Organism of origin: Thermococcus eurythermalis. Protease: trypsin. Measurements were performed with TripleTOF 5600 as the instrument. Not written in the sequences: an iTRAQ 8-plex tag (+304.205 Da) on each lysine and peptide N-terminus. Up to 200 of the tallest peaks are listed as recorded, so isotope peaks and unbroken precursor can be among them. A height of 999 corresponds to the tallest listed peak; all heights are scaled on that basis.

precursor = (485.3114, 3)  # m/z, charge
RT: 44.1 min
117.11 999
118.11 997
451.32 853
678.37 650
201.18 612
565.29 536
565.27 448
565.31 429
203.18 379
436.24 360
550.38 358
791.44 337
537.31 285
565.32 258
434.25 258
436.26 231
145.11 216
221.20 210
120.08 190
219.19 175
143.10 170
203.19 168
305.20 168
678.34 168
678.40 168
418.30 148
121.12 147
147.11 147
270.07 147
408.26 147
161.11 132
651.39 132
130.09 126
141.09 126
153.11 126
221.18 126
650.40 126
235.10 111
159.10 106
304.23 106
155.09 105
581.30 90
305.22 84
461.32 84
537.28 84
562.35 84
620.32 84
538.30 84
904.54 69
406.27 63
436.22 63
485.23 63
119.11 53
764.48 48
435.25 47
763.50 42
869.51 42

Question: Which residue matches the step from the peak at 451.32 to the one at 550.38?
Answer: gap=99.06; residue=valine (V); residue mass=99.07

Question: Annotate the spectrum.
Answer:
mz,ion
117.11,reporter
118.11,reporter
119.11,reporter
121.12,reporter
408.26,a1
436.26,b1
451.32,y1
537.31,a2
550.38,y2
565.29,b2
650.40,a3
678.37,b3
791.44,b4
904.54,b5

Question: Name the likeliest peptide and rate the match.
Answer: MELLIVK
How sure: very strong
Lower-ranked matches: none close

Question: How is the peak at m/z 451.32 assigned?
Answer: The peak at m/z 451.32 belongs to y1, i.e. the last residue (K), charge 1+.

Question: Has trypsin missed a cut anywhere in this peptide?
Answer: Zero.

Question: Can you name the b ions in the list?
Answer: b1, b2, b3, b4 and b5.

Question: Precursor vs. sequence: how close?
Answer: The theoretical m/z is 485.3139, which gives an error of -5.2 ppm.